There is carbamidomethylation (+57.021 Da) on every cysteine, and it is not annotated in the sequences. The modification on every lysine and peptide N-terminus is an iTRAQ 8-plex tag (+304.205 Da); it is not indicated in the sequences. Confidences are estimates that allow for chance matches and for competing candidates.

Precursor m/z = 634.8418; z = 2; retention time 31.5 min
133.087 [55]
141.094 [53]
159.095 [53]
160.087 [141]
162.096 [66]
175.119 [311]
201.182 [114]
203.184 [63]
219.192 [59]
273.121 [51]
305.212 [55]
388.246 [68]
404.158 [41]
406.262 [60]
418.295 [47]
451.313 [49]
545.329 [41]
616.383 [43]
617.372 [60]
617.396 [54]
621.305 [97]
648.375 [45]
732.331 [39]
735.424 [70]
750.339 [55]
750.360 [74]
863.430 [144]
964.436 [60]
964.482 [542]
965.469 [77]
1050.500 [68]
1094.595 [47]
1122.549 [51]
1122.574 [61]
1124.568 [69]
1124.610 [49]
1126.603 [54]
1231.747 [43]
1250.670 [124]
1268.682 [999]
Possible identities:
1) TIESLMDR (99%)
Observed mass: 1267.669 Da
Residues the ladder does not order: L5-D7
Labelled peaks:
* 1268.68 = parent+
* 175.12 = y1+
* 863.43 = y7+
* 621.31 = y5+
* 735.42 = b4+
* 406.26 = b1+
* 750.34 = y6+
* 305.21 = cleaved tag
* 273.12 = y2-NH3+
* 648.38 = b3+
* 404.16 = y3-NH3+
* 732.33 = y6-H2O+

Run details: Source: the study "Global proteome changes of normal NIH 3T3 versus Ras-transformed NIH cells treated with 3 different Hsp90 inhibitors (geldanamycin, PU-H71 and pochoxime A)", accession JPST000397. The sample under study is from Mus musculus. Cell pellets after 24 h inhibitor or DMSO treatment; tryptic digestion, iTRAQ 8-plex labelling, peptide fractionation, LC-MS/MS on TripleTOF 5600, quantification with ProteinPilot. Recorded for this sample: material: cultured fibroblast cells; time: 24 h treatment; medium: DMEM with 10% fetal bovine serum; mixed in run: normal NIH-3T3 and Ras-transformed NIH-3T3 cells treated with vehicle (DMSO), geldanamycin, PU-H71 or pochoxime A. Protein digestion was performed with trypsin. Recorded on TripleTOF 5600.